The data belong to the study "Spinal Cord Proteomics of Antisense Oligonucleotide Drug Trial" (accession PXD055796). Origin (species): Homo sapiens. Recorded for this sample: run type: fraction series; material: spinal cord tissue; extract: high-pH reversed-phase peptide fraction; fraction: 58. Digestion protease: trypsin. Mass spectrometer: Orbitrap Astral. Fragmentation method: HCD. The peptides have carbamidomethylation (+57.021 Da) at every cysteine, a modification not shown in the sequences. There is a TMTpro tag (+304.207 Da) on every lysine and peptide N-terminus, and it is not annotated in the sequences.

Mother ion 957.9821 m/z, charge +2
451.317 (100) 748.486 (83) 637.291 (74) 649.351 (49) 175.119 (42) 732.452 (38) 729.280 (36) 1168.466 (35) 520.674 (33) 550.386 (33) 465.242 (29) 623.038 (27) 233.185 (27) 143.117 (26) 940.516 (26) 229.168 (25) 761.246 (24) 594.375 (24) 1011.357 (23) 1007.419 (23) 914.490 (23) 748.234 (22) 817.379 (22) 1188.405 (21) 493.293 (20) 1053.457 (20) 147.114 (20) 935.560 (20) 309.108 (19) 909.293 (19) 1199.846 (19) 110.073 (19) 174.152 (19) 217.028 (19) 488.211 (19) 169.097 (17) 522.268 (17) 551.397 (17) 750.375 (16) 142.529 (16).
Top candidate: CGDCPSADPTVK (99%)
PTMs: only the fixed ones
Calculated monoisotopic mass: 1913.9472 Da
Precursor error: +1.3 ppm
Protein: Elongator complex protein 1 (ELP1, O95163)
Organism: Homo sapiens
Residues whose order the peaks leave open: C4-D8, P9-T10
Peak assignments:
451.317 y1
550.386 y2
748.486 y4
465.242 b1
522.268 b2
637.291 b3